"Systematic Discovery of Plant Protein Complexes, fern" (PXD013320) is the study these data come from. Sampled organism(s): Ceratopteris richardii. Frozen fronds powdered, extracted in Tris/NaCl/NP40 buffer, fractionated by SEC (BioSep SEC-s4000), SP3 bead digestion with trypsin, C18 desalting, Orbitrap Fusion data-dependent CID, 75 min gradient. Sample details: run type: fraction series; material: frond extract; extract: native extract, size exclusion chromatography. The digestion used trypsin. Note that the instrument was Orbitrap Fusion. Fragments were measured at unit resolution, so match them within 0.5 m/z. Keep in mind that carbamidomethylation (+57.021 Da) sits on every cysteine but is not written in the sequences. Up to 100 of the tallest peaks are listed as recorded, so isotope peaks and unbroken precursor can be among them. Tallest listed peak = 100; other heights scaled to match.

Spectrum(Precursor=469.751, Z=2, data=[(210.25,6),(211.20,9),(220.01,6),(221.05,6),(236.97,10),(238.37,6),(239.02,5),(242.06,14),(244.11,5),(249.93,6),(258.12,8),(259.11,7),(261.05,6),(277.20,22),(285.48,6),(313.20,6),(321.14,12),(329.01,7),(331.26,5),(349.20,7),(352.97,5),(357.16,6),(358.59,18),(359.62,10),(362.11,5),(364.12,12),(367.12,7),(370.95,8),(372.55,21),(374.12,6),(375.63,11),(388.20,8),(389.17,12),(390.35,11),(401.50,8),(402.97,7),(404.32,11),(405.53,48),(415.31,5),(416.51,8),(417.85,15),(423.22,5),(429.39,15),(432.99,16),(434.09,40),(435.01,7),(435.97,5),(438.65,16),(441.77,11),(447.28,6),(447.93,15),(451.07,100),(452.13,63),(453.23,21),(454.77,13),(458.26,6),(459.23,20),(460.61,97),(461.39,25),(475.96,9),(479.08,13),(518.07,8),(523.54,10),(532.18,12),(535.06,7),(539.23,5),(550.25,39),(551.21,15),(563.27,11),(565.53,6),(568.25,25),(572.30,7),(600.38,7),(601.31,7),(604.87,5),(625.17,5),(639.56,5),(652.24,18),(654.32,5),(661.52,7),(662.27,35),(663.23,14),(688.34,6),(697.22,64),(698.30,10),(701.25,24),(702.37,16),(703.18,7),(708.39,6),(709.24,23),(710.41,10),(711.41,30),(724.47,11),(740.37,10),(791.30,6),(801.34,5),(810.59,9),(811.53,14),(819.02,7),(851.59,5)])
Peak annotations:
- 321.14: y3
- 479.08: y5
- 550.25: y6
- 697.22: y7
- 810.59: y8
- 405.53: y8^2
- 242.06: b3
- 389.17: b4
- 600.38: b7-H2O
- 460.61: precursor-H2O^2
- 551.21: y6 iso1
- 698.30: y7 iso1
Top candidate: GALFASASSK (confidence 0.95)
Elemental formula: C41H67N11O14
Share of listed intensity explained: 24%
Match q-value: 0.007
Protein's organism: Ceratopteris richardii
Measured neutral mass: 937.487 Da